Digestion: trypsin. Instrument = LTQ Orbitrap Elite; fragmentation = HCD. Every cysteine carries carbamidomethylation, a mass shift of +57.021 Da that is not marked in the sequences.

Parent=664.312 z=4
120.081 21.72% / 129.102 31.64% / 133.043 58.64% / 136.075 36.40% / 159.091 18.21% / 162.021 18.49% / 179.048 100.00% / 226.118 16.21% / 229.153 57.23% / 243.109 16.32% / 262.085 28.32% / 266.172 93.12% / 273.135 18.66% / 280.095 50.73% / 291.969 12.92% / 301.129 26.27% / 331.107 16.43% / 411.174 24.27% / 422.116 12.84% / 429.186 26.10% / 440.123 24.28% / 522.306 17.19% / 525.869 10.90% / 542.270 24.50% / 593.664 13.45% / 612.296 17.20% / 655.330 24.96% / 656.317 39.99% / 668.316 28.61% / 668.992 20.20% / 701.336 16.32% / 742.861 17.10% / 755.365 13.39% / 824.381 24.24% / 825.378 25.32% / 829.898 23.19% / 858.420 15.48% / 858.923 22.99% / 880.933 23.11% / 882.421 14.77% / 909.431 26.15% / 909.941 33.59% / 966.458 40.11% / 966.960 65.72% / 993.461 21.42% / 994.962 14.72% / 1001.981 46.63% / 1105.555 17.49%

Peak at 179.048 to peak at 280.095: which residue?
The spacing comes out at 101.047. That corresponds to threonine (T), residue mass 101.048.

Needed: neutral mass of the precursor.
Taking the proton mass 1.00728 off the m/z and then multiplying by 4 gives 2653.219 Da.

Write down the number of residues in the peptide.
The peptide is 21 residues long.

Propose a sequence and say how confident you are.
HYQINQQWERTYLGNALVCTC
P(correct): 99%
Lower-ranked matches: -

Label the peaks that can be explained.
imm C(cam) at 133.043, imm Y at 136.075, imm W at 159.091, y1 at 179.048, internal NQ at 243.109, y2-H2O at 262.085, a2 at 273.135, y2 at 280.095, b2 at 301.129, b3-H2O at 411.174, y3-H2O at 422.116, b3 at 429.186, y3 at 440.123, b4 at 542.270, b5 at 656.317, b16+++ at 668.316, b11++ at 742.861, b12++ at 824.381, b13++ at 880.933, b14++ at 909.431, b14++ 13C at 909.941, b15++ at 966.458, b15++ 13C at 966.960, b16-NH3++ at 993.461, b16++ at 1001.981